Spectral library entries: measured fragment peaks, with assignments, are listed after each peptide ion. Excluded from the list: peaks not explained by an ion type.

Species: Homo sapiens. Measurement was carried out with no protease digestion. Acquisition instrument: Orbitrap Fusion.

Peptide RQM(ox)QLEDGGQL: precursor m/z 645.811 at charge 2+
- 101.070 16 imm(Q)
- 115.051 11 int. GG
- 132.102 11 y1
- 173.056 4 int. DG
- 186.088 18 int. GQ
- 230.078 8 int. DGG
- 242.150 21 y2-H2O
- 243.110 6 int. GGQ
- 243.134 36 y2-NH3
- 260.161 4 y2
- 285.168 8 b2
- 300.156 15 y3-NH3
- 358.138 9 int. DGGQ
- 432.203 15 b3
- 496.265 12 b4-CH4SO
- 532.268 10 a4
- 560.263 44 b4
- 609.352 15 b5-CH4SO
- 656.322 4 b5-NH3
- 673.346 67 b5
- 738.391 44 b6-CH4SO
- 774.396 12 a6
- 802.389 100 b6
- 853.418 73 b7-CH4SO
- 910.437 31 b8-CH4SO
- 917.416 65 b7
- 956.424 4 b8-H2O
- 967.462 54 b9-CH4SO
- 974.436 36 b8
- 1003.469 5 a9
- 1031.459 58 b9
- 1095.521 13 b10-CH4SO
- 1159.517 19 b10
Estimated confidence: 99%

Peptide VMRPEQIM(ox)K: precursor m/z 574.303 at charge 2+
- 101.071 4 imm(Q)
- 102.055 6 imm(E)
- 104.053 5 imm(M)
- 129.102 27 y1-H2O
- 130.086 6 y1-NH3
- 147.112 8 y1
- 231.116 9 b2
- 294.150 10 y2
- 613.313 17 b5
- 713.378 12 a6
- 741.374 97 b6
- 826.458 100 a7
- 854.454 54 b7
Estimated confidence: 99%

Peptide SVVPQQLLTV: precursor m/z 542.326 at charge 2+
- 101.070 7 imm(Q)
- 118.086 20 y1
- 159.113 76 a2
- 187.108 88 b2
- 201.124 15 y2-H2O
- 219.134 68 y2
- 286.177 12 b3
- 354.178 100 int. PQQ
- 355.235 9 int. QLL
- 453.246 11 int. VPQQ
- 467.263 74 int. PQQL
- 511.286 4 b5
- 580.346 27 int. PQQLL
- 639.347 15 b6
- 681.398 11 int. PQQLLT
- 752.430 8 b7
- 780.459 12 y7-H2O
- 798.475 5 y7
Estimated confidence: 99%